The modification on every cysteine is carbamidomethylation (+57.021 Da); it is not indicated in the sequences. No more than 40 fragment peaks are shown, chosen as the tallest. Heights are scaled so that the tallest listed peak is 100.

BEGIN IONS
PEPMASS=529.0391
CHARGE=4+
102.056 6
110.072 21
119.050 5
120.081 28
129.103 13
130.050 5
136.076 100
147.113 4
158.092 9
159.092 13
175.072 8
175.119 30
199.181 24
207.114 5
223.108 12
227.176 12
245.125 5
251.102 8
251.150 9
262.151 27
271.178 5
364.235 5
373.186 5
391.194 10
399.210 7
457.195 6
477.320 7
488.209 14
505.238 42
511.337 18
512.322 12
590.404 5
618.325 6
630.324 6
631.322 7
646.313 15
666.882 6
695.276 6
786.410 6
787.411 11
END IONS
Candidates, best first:
* IILHLKEEQLDYLNESR (99%)
PTMs: none
Theoretical neutral mass: 2112.1215 Da
Intensity explained: 63%
Protein: Heat shock protein 80 (hsp80, Q1K7L5)
Precursor neutral mass: 2112.127 Da
Order not fixed by the main ion series: L3-H4, K6-D11
Labelled peaks: 102.056: Imm-E | 110.072: Imm-H | 136.076: Imm-Y | 158.092: y1-NH3 | 175.119: y1 | 199.181: a2 | 227.176: b2 | 245.125: y2-NH3 | 251.150: internal LH | 262.151: y2 | 364.235: internal ILH | 373.186: y3-H2O | 391.194: y3 | 477.320: b4 | 488.209: y4-NH3 | 505.238: y4 | 590.404: b5 | 618.325: y5 | 666.882: b11++

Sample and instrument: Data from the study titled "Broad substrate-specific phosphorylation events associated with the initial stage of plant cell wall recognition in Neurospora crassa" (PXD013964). Sample source (organism): Neurospora crassa. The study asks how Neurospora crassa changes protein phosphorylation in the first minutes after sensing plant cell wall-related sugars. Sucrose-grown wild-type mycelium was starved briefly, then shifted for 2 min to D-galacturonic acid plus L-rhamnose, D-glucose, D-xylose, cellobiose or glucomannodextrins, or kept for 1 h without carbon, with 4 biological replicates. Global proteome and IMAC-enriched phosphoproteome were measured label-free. Sample details: strain: FGSC 2489; genotype: wild type; medium: Vogel's salts, pre-grown on 2% sucrose; treatment: D-galacturonic acid + L-rhamnose; dose: 1 mM each; time: 2 minute. The peptides come from proteins digested with trypsin. These spectra were measured on Q Exactive.